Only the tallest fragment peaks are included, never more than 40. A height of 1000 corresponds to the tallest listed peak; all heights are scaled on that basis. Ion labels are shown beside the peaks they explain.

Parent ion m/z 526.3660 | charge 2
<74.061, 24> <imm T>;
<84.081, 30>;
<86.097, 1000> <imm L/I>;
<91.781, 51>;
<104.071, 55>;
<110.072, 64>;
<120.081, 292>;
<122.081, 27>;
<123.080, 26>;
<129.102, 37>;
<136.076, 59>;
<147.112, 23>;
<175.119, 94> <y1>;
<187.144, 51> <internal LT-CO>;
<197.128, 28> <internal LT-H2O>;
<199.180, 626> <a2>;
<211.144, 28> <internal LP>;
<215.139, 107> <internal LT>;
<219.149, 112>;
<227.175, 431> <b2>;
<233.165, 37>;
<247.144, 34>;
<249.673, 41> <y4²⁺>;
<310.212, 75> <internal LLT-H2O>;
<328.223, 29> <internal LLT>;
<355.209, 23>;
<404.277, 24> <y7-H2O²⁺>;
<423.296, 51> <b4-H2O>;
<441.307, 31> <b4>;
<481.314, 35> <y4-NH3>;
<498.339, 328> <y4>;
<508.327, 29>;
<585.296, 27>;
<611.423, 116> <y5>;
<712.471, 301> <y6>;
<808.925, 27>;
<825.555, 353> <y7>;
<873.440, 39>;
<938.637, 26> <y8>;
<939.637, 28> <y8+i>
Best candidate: LLLTLPLLR, confident
Chemical formula: C51H94N12O11 | Calculated monoisotopic mass: 1050.7165 Da | Mass error: +0.9 ppm | Share of listed intensity explained: 79% | Measured neutral mass: 1050.717 Da | Order taken from the database: P6-L8

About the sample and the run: The sample is from Mus musculus. Experimental condition: material: retina; genotype: wild type; health: healthy; time: postnatal day 38; setting: dark rearing to postnatal day 28, then cyclic light rearing for 9 days; sex: female. The protein sample was treated with trypsin for digestion. Spectra were recorded on Q Exactive using HCD fragmentation.